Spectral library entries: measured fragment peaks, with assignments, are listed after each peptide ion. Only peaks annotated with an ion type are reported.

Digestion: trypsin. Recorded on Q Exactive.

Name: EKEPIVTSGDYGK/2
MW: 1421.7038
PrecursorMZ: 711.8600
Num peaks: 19
102.055 110 a(1)
129.103 999 y(1)-H2O
147.113 88 y(1)
183.149 132 int(PI-CO)
201.123 137 int(VT)
204.134 76 y(2)
211.144 73 int(PI)
240.134 671 b(2)-H2O
258.145 125 b(2)
310.212 83 int(PIV)
367.197 99 y(3)
369.176 350 b(3)-H2O
387.187 544 b(3)
626.279 127 y(6)
727.324 323 y(7)
826.394 173 y(8)
939.480 92 y(9)
1036.532 969 y(10)
1165.579 98 y(11)
Match probability: 0.99

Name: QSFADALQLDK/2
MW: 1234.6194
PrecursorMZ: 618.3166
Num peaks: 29
86.097 815 imm(L/I)
101.071 335 a(1)
120.081 999 imm(F)
129.102 276 y(1)-H2O
130.086 175 y(1)-NH3
147.113 248 y(1)
188.103 100 a(2)
198.087 177 b(2)-H2O
201.123 67 int(LD-CO)
216.098 73 b(2)
229.118 62 int(LD)
242.149 83 int(LQ)
244.129 58 y(2)-H2O
262.140 150 y(2)
313.187 29 int(ALQ)
346.139 74 b(3)-NH3
375.223 137 y(3)
417.177 27 b(4)-NH3
486.255 62 y(4)-NH3
503.282 67 y(4)
531.220 84 b(5)-H2O
532.203 61 b(5)-NH3
602.256 34 b(6)-H2O
616.366 74 y(5)
687.404 104 y(6)
802.430 157 y(7)
843.397 58 b(8)-H2O
873.467 139 y(8)
1020.534 73 y(9)
Match probability: 0.99

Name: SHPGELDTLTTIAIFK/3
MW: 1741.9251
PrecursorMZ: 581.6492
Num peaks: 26
120.081 572 imm(F)
129.102 539 y(1)-H2O
130.086 372 y(1)-NH3
147.113 523 y(1)
197.103 163 a(2)
225.098 999 b(2)
276.171 71 y(2)-H2O
284.124 449 int(PGE)
286.176 261 int(TIA)
294.181 714 y(2)
298.176 160 int(TLT-H2O)
316.187 127 int(TLT)
387.224 366 int(TTIA)
397.208 203 int(PGEL)
407.266 231 y(3)
478.302 303 y(4)
508.215 308 b(5)
512.236 363 int(PGELD)
591.386 288 y(5)
613.283 63 int(PGELDT)
692.433 381 y(6)
736.326 247 b(7)
793.481 587 y(7)
809.379 70 a(8)
819.364 393 b(8)-H2O
837.373 421 b(8)
Match probability: 0.99

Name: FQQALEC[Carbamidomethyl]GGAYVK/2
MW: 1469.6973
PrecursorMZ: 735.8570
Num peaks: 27
120.081 999 imm(F)
129.102 194 y(1)-H2O
130.086 112 y(1)-NH3
136.076 134 imm(Y)
147.113 199 y(1)
186.087 20 int(GGA)
200.103 19 int(QA)
246.181 64 y(2)
257.124 32 int(QQ)
259.107 146 b(2)-NH3
276.134 395 b(2)
313.187 31 int(QAL)
387.166 23 b(3)-NH3
404.193 99 b(3)
409.243 79 y(3)
458.203 20 b(4)-NH3
475.230 33 b(4)
537.302 28 y(5)
594.326 118 y(6)
754.354 167 y(7)
865.384 25 y(8)-H2O
883.397 136 y(8)
996.482 174 y(9)
1067.519 155 y(10)
1177.566 25 y(11)-H2O
1178.552 115 y(11)-NH3
1195.579 139 y(11)
Match probability: 0.99

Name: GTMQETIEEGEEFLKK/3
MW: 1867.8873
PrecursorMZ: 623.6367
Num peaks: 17
129.103 999 y(1)-H2O
130.087 305 y(1)-NH3
131.082 389 a(2)
141.066 455 b(2)-H2O
147.113 503 y(1)
159.077 556 b(2)
272.107 221 b(3)-H2O
275.208 372 y(2)
388.293 88 y(3)
390.202 85 int(EFL)
535.361 87 y(4)
664.403 89 y(5)
850.469 413 y(7)
979.511 413 y(8)
1090.539 164 y(9)-H2O
1108.552 502 y(9)
1322.680 78 y(11)
Match probability: 0.99